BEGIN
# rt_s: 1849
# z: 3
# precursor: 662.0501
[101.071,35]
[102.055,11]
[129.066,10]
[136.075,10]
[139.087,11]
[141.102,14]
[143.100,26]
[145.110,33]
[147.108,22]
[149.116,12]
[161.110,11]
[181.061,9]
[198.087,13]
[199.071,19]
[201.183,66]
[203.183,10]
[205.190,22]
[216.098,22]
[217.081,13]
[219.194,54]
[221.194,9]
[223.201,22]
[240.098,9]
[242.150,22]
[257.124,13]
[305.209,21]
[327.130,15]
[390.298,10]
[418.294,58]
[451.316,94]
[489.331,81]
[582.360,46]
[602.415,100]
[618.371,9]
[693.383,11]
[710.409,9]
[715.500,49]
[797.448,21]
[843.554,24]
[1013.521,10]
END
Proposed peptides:
* [+304.2054]-LALLQQSESQMK[+304.2054] [0.99]
Modifications: an iTRAQ 8-plex tag on the N-terminus and an iTRAQ 8-plex tag on K12; Molecular formula: C72[13C]14H150N22[15N]2O26S; Monoisotopic mass: 1983.1284 Da; Precursor error: +0.0 ppm; Explained intensity: 64%; Bond coverage: 10 of 11; Observed mass: 1983.128 Da
Peak identities: 101.071 [imm(Q)] | 102.055 [imm(E)] | 198.087 [int QS-H2O] | 199.071 [int SE-H2O] | 216.098 [int QS] | 217.081 [int SE] | 242.150 [int LQ] | 257.124 [int QQ] | 305.209 [whole tag] | 390.298 [a1] | 418.294 [b1] | 451.316 [y1] | 489.331 [b2] | 582.360 [y2] | 602.415 [b3] | 693.383 [y3-NH3] | 710.409 [y3] | 715.500 [b4] | 797.448 [y4] | 843.554 [b5] | 1013.521 [y6]

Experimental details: The analysed material came from Acanthochromis polyacanthus. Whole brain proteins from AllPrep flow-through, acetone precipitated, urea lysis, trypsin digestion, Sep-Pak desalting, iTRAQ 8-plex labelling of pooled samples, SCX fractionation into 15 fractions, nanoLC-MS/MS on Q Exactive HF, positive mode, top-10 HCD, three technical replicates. Sample conditions: material: whole brain; time: juvenile, 5 weeks old; extract: protein, tryptic peptides, SCX fractionated; mixed channels: control and elevated CO2 (short-term, long-term, inter-generational) for sensitive and tolerant parental phenotypes. The proteins underwent trypsin digestion. The experiment used Q Exactive HF as its mass spectrometer.